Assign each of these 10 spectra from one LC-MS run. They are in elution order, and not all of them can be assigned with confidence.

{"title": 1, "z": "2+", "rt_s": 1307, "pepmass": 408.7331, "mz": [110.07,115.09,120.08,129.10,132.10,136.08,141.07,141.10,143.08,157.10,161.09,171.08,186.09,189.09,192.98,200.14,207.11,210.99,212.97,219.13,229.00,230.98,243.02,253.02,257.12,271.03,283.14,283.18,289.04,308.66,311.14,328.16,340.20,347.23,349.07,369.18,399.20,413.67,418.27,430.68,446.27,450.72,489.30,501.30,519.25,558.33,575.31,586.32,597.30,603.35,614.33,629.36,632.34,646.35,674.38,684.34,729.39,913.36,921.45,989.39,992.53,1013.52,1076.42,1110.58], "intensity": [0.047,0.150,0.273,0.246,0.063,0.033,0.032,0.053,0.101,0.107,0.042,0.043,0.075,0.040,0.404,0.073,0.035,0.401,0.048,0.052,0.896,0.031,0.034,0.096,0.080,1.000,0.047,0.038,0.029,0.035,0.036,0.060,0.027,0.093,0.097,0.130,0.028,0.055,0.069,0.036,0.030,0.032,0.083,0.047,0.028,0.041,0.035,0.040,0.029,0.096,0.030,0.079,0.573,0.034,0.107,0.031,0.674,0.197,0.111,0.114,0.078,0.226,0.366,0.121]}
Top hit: AAANAAKSL
Reliability: 90%
Annotated peaks:
| m/z | ion |
|---|---|
| 132.10 | y(1) |
| 219.13 | y(2) |
| 347.23 | y(3) |
| 418.27 | y(4) |
| 489.30 | y(5) |
| 603.35 | y(6) |
| 674.38 | y(7) |
| 143.08 | b(2) |
| 328.16 | b(4) |
| 399.20 | b(5) |
| 586.32 | y(6)-NH3 |
| 311.14 | b(4)-NH3 |
| 115.09 | a(2) |

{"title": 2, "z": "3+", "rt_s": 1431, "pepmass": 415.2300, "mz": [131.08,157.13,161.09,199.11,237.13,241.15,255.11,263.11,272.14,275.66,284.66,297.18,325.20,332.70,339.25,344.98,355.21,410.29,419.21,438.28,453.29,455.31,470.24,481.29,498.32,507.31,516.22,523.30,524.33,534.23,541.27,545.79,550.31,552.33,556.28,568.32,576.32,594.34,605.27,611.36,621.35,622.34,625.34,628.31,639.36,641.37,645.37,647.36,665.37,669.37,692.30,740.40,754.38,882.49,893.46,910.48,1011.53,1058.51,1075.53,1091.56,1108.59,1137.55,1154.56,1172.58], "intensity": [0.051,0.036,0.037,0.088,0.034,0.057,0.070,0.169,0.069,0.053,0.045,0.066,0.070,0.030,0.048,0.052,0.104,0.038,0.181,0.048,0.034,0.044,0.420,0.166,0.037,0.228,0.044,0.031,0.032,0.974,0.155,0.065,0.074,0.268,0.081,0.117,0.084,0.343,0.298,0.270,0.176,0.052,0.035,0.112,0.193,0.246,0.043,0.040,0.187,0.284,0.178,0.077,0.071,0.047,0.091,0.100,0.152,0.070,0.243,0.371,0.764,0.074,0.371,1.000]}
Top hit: unknown

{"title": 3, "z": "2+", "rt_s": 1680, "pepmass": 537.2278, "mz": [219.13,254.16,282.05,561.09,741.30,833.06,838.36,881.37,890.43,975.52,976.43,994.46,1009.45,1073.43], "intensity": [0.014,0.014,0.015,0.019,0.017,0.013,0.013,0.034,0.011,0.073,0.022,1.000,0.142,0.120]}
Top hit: no peptide assigned

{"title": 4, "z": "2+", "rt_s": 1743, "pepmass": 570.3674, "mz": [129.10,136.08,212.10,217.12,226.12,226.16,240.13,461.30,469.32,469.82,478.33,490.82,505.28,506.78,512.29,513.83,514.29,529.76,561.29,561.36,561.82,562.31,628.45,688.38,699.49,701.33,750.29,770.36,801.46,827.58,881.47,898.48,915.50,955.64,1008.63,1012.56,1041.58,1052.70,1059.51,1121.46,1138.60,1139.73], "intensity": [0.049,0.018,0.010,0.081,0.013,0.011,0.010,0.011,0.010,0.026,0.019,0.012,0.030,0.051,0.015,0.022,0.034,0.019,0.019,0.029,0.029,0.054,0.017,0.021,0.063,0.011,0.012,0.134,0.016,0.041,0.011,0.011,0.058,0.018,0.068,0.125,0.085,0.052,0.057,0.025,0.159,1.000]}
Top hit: SPQKAKRIVL
Reliability: 90%
Annotated peaks:
| m/z | ion |
|---|---|
| 628.45 | y(5) |
| 699.49 | y(6) |
| 827.58 | y(7) |
| 955.64 | y(8) |
| 478.33 | y(8)(2+) |
| 1052.70 | y(9) |
| 512.29 | b(5) |
| 1008.63 | b(9) |
| 469.82 | y(8)-NH3(2+) |
| 561.36 | p-H2O(2+) |
| 1139.73 | p |

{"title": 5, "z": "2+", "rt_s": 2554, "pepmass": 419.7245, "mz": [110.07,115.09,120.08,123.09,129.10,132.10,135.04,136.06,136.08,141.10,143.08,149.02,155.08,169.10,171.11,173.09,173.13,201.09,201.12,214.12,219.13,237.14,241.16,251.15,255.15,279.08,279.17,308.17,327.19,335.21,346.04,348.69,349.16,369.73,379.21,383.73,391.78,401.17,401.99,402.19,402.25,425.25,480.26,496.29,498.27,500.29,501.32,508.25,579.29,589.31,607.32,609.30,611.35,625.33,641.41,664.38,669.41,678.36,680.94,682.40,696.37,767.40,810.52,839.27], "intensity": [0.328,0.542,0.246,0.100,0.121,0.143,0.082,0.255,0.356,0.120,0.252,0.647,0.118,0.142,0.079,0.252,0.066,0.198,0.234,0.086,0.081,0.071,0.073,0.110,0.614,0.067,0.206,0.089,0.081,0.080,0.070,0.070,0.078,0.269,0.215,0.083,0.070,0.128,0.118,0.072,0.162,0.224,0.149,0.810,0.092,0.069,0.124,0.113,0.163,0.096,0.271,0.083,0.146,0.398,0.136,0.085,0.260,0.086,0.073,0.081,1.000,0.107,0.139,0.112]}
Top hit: AAAEAGLHV
Reliability: 98%
Annotated peaks:
| m/z | ion |
|---|---|
| 255.15 | y(2) |
| 425.25 | y(4) |
| 496.29 | y(5) |
| 625.33 | y(6) |
| 696.37 | y(7) |
| 348.69 | y(7)(2+) |
| 767.40 | y(8) |
| 143.08 | b(2) |
| 214.12 | b(3) |
| 237.14 | y(2)-H2O |
| 607.32 | y(6)-H2O |
| 678.36 | y(7)-H2O |
| 115.09 | a(2) |
| 308.17 | int. GLH |
| 379.21 | int. AGLH |
| 110.07 | imm(H) |

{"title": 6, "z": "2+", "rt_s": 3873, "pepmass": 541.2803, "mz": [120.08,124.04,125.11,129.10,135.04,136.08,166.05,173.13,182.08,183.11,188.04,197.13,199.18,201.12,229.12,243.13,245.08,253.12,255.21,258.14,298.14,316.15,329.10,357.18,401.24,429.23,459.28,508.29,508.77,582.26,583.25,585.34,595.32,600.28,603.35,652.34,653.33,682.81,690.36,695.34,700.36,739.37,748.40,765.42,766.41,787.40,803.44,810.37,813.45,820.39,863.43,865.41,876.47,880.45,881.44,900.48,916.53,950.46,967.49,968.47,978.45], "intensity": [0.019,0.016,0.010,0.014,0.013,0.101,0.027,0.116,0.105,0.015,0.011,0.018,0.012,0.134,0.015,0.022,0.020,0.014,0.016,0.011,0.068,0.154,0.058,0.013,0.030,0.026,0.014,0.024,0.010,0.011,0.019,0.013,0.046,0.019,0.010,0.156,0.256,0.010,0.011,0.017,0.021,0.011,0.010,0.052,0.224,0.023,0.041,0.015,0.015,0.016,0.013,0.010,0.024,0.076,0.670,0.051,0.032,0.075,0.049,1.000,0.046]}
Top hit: unknown

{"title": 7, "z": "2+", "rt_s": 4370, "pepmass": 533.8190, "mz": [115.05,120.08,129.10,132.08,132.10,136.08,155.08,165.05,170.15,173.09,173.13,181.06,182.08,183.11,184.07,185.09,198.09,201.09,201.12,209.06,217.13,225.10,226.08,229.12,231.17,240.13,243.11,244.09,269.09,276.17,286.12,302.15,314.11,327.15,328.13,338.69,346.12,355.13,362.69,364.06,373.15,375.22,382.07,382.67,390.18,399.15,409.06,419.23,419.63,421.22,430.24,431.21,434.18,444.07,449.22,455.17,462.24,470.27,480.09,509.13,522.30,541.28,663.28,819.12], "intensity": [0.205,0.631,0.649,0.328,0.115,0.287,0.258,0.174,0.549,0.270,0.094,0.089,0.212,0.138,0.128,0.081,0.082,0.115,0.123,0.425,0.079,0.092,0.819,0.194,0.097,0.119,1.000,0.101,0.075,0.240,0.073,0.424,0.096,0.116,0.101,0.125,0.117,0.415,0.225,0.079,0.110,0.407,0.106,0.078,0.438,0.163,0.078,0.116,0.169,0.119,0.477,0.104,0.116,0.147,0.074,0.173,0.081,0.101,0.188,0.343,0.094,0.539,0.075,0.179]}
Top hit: unassigned

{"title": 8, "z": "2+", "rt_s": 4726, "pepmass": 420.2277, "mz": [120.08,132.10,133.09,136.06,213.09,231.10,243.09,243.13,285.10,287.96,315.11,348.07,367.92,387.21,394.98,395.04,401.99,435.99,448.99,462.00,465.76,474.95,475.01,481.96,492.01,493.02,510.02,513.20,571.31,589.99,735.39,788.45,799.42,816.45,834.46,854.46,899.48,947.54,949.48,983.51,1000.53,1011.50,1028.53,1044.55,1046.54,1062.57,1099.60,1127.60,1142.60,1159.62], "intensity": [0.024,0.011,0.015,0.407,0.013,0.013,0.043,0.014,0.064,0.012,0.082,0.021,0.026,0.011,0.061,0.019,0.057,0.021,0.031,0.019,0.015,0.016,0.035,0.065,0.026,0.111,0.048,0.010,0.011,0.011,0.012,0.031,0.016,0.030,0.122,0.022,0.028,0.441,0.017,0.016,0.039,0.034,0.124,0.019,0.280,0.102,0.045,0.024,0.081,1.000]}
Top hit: unassigned

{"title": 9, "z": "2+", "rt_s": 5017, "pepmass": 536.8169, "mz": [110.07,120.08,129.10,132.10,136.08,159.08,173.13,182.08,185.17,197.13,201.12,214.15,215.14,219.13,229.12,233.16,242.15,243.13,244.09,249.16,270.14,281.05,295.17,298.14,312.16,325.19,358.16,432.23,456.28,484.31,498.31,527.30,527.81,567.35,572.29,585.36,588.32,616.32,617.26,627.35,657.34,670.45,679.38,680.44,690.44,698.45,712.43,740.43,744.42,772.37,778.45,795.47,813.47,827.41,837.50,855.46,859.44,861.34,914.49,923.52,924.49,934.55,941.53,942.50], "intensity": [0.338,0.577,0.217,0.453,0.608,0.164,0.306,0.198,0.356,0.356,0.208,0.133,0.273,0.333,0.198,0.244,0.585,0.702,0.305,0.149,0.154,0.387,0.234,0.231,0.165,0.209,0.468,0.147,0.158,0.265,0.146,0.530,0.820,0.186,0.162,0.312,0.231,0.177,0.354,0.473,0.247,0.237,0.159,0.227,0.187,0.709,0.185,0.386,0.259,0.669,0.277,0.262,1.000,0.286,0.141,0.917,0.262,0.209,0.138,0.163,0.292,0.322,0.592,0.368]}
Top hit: KLLETIDQL
Reliability: 95%
Annotated peaks:
| m/z | ion |
|---|---|
| 132.10 | y(1) |
| 484.31 | b(4) |
| 585.36 | b(5) |
| 698.45 | b(6) |
| 813.47 | b(7) |
| 941.53 | b(8) |
| 242.15 | y(2)-H2O |
| 243.13 | y(2)-NH3 |
| 358.16 | y(3)-NH3 |
| 572.29 | y(5)-NH3 |
| 567.35 | b(5)-H2O |
| 680.44 | b(6)-H2O |
| 795.47 | b(7)-H2O |
| 923.52 | b(8)-H2O |
| 670.45 | a(6) |
| 527.81 | p-H2O(2+) |

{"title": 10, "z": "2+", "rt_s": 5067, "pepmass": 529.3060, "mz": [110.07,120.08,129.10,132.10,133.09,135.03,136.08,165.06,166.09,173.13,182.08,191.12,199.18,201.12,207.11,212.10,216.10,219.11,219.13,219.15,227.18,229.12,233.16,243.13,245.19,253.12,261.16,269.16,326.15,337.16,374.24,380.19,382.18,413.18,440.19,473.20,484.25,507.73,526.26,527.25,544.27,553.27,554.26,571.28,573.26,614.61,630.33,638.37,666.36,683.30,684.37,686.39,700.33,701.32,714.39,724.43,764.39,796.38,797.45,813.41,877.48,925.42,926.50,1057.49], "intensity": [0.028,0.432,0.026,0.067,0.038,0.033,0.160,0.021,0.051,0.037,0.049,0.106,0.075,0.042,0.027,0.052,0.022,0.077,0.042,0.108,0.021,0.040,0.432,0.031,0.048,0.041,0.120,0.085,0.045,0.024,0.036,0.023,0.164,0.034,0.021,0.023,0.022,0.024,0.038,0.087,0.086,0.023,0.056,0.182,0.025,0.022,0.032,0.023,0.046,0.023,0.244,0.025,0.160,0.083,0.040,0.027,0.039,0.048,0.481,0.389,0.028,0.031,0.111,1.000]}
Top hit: FIIISSQHL
Reliability: 98%
Annotated peaks:
| m/z | ion |
|---|---|
| 132.10 | y(1) |
| 269.16 | y(2) |
| 484.25 | y(4) |
| 571.28 | y(5) |
| 684.37 | y(6) |
| 797.45 | y(7) |
| 261.16 | b(2) |
| 374.24 | b(3) |
| 380.19 | y(3)-NH3 |
| 553.27 | y(5)-H2O |
| 554.26 | y(5)-NH3 |
| 666.36 | y(6)-H2O |
| 233.16 | a(2) |
| 440.19 | int. SSQH |
| 110.07 | imm(H) |
| 120.08 | imm(F) |

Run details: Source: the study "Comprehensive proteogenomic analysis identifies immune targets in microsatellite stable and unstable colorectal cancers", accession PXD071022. This one is from Homo sapiens. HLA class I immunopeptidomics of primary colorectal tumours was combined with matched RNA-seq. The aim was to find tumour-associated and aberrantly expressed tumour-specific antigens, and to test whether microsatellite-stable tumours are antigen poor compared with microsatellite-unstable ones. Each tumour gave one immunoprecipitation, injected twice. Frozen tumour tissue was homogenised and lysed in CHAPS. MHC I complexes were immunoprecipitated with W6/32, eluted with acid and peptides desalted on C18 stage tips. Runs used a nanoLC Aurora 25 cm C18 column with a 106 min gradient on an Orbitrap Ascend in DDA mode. Recorded for this sample: material: primary tumor tissue (colon); clinical group: colorectal adenocarcinoma; extract: HLA class I peptides (W6/32 immunoprecipitation). No protease step here; the peptides were measured undigested. Instrument of acquisition: Orbitrap Ascend.